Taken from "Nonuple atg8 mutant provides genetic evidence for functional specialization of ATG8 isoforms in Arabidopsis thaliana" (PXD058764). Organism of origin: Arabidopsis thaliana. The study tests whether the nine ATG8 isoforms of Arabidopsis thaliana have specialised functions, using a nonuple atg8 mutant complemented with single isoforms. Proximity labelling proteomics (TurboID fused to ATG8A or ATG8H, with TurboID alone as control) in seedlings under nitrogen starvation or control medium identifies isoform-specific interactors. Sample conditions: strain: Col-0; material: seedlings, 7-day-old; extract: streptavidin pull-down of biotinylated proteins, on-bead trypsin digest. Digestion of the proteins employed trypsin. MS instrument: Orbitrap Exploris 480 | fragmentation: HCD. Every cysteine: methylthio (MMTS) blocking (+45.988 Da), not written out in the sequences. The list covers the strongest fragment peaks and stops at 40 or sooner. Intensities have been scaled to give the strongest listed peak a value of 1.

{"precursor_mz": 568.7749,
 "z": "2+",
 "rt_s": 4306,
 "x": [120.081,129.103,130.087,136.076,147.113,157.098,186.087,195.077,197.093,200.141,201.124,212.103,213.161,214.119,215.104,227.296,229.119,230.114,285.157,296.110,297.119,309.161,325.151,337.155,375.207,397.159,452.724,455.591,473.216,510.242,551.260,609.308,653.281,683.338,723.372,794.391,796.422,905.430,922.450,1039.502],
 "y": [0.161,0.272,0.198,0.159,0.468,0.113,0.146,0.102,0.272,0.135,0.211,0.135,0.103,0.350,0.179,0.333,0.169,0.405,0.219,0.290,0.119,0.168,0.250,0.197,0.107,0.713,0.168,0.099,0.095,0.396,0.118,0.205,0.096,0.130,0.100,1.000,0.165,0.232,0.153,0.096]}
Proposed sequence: [Acetyl]-ATQGQVITCK [0.99]
PTMs: acetylation on the N-terminus | Matched intensity: 65% | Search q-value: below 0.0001 | Precursor neutral mass: 1135.535 Da | Order not fixed by the main ion series: A1-T2, G4-Q5
Interpreted peaks:
794.39 → y7
397.16 → y3
147.11 → y1
230.11 → internal TQ
510.24 → y4
296.11 → y2
129.10 → y1-H2O
197.09 → b2-H2O
325.15 → b3-H2O
905.43 → y8-NH3
285.16 → internal GQV
609.31 → y5
130.09 → y1-NH3
215.10 → b2
452.72 → y8-H2O++
922.45 → y8
186.09 → internal QG
212.10 → internal TQ-H2O
213.16 → internal VI
723.37 → b7-NH3